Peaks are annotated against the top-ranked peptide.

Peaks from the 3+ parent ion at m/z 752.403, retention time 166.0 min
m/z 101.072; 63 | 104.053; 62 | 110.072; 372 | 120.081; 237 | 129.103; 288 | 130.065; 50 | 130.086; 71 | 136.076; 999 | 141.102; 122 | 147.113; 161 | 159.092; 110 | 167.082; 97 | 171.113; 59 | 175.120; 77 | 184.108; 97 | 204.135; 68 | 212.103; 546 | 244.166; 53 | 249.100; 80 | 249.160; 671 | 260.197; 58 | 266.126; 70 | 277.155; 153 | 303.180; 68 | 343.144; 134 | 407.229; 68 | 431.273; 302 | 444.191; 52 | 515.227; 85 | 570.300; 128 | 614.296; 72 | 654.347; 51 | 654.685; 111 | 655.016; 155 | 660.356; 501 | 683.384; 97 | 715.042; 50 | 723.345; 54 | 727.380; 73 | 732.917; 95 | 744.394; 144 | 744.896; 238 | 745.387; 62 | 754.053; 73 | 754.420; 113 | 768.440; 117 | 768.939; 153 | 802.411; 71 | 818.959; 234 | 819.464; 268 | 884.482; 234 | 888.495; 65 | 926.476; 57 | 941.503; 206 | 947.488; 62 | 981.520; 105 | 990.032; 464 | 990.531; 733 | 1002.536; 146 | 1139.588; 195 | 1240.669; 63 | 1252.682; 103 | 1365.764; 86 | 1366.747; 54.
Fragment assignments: {"147.113": "y1 +K", "431.273": "y3 +QR", "888.495": "y7", "1002.536": "y8 +N", "1139.588": "y9 +H", "570.300": "y9++", "1252.682": "y10 +L", "1365.764": "y11 +L", "683.384": "y11++", "732.917": "y12++ +V", "768.440": "y13++ +A", "818.959": "y14++ +T", "884.482": "y15++ +M", "941.503": "y16++ +N", "990.032": "y17++ +P", "660.356": "y17+++", "277.155": "b2 +LY", "129.103": "y1-H2O", "130.086": "y1-NH3", "981.520": "y17-NH3++", "249.160": "a2", "171.113": "int(AV)", "184.108": "int(PN-CO)", "212.103": "int(PN)", "343.144": "int(PNM)", "444.191": "int(PNMT)", "515.227": "int(PNMTA)", "614.296": "int(PNMTAV)", "101.072": "Imm-Q", "104.053": "Imm-M", "110.072": "Imm-H", "136.076": "Imm-Y", "768.939": "y13++ 13C", "819.464": "y14++ 13C", "990.531": "y17++ 13C"}
Suggested sequence: LYPNMTAVLLHNTQLDQRK, confident, 99%
Mods: none
Explained intensity: 76%
Protein: Polyribonucleotide nucleotidyltransferase 1, mitochondrial (PNPT1, Q8TCS8)
Residues: 698-716
Organism: Homo sapiens

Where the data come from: Sample source (organism): Homo sapiens. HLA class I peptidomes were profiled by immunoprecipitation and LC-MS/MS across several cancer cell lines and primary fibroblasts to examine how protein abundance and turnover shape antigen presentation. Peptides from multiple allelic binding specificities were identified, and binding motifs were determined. Sample details: material: cells; extract: HLA class I bound peptides (immunoprecipitation); fraction: SCX fraction 3. Tandem mass spectra were obtained by HCD.